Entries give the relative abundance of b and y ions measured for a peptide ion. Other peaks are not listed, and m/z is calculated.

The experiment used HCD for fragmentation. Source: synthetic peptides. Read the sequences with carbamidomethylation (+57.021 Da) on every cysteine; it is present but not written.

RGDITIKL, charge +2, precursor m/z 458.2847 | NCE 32
132.102 7 y1
260.197 50 y2
272.148 3 b5 2+
329.157 28 b3
373.281 3 y3
392.737 1 b7 2+
442.241 20 b4
543.289 97 b5
656.373 100 b6
784.468 12 b7

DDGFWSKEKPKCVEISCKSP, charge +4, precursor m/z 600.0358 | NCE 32
116.071 100 y1
203.103 41 y2
231.061 54 b2
246.118 2 y4 2+
288.083 35 b3
289.634 8 y5 2+
331.198 9 y3
346.176 4 y6 2+
435.151 11 b4
491.228 11 y4
493.563 2 b12 3+
569.600 5 b14 3+
578.260 27 y5
592.971 3 y15 3+
595.777 7 b10 2+
607.294 3 b15 3+
621.230 4 b5
652.820 4 y11 2+
654.997 4 y16 3+
659.825 6 b11 2+
691.344 14 y6
716.868 2 y12 2+
723.027 14 y18 3+
732.347 4 b18 3+
761.370 13 y19 3+
781.389 3 y13 2+
789.375 5 b13 2+
820.387 4 y7
853.896 21 b14 2+
888.953 2 y15 2+
910.438 7 b15 2+
919.455 4 y8
953.954 3 b16 2+
965.400 4 b8
1033.969 5 b17 2+
1093.495 3 b9

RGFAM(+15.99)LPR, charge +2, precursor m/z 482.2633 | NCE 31
175.119 100 y1
214.130 3 b2
272.172 53 y2
290.139 22 b5 2+
361.198 11 b3
385.256 31 y3
432.235 33 b4
532.291 17 y4
579.271 61 b5
603.328 17 y5
692.355 92 b6
750.397 11 y6
789.408 17 b7
807.418 72 y7

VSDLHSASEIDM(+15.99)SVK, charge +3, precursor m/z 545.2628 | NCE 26
147.113 6 y1
187.108 13 b2
298.141 2 y5 2+
333.213 2 y3
354.683 6 y6 2+
355.677 2 b7 2+
399.193 1 b8 2+
462.721 2 y8 2+
463.714 4 b9 2+
480.249 5 y4
552.278 1 b5
595.276 21 y5
610.285 9 y11 2+
666.827 10 y12 2+
708.360 13 y6
710.347 3 b7
724.340 32 y13 2+
767.856 100 y14 2+
797.379 2 b8
837.402 4 y7
924.434 5 y8
926.421 8 b9
995.471 3 y9
1082.503 5 y10

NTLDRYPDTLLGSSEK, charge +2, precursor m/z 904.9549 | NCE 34
147.113 69 y1
216.098 26 b2
276.155 26 y2
329.182 8 b3
363.187 59 y3
450.219 31 y4
507.241 100 y5
538.754 18 b9 2+
595.296 10 b10 2+
600.310 36 b5
620.325 46 y6
683.354 23 y12 2+
733.409 10 y7
763.373 21 b6
797.410 8 y14 2+
834.457 26 y8
975.453 95 b8
1046.536 31 y10
1076.501 51 b9
1189.585 64 b10
1209.600 8 y11
1302.669 31 b11
1359.690 21 b12
1365.701 8 y12
1446.722 8 b13
1480.728 5 y13
1533.754 8 b14
1593.812 5 y14
1662.797 10 b15

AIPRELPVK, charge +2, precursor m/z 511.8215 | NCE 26
147.113 61 y1
185.128 24 b2
246.181 2 y2
340.708 9 b6 2+
343.234 26 y3
389.235 26 b7 2+
419.761 100 y7 2+
438.769 2 b8 2+
456.318 13 y4
476.303 5 y8 2+
567.325 15 b5
680.409 61 b6
838.515 97 y7
876.530 95 b8

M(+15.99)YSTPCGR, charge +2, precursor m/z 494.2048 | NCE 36
175.119 8 y1
232.140 8 y2
245.116 12 y4 2+
311.106 18 b2
392.171 9 y3
398.138 5 b3
489.224 87 y4
590.271 36 y5
677.304 100 y6
840.367 21 y7

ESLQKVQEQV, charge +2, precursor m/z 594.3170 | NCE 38
118.086 70 y1
217.082 100 b2
246.145 50 y2
330.166 18 b3
458.225 38 b4
503.246 12 y4
685.388 70 b6
730.409 70 y6
813.446 27 b7
858.468 20 y7

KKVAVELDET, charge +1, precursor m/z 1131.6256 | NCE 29
257.197 25 b2
356.266 21 b3
427.303 46 b4
526.371 100 b5
606.262 6 y5
655.414 74 b6
768.498 77 b7
776.367 10 y7
875.436 6 y8
883.525 79 b8
1003.531 19 y9
1012.567 98 b9